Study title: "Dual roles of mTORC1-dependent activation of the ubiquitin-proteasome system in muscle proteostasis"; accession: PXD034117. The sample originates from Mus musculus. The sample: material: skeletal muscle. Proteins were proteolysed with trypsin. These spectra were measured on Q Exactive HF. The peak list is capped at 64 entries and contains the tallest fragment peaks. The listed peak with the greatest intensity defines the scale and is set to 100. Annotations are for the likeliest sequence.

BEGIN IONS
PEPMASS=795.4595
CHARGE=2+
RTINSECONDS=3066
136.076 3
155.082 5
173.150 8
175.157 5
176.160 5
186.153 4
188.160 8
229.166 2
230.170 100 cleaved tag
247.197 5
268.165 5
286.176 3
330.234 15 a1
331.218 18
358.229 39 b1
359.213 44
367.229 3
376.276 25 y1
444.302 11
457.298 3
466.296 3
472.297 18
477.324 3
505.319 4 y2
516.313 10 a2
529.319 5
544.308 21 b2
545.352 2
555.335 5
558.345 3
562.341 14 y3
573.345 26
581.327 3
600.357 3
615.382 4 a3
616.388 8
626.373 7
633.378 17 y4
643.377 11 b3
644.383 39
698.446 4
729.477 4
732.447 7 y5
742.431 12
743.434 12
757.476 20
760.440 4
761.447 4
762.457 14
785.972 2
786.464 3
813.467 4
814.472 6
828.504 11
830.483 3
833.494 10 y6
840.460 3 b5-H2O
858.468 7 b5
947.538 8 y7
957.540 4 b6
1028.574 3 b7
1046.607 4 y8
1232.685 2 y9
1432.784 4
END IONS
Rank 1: [+229.1629]-QWVNTVAGEK[+229.1629] (very high, 99%)
PTMs: a TMT 6/10/11-plex tag on the N-terminus and a TMT 6/10/11-plex tag on K10
Backbone bonds with an ion: 9 of 9
Taxon: Mus musculus
Precursor neutral mass: 1588.904 Da
Order taken from the database: none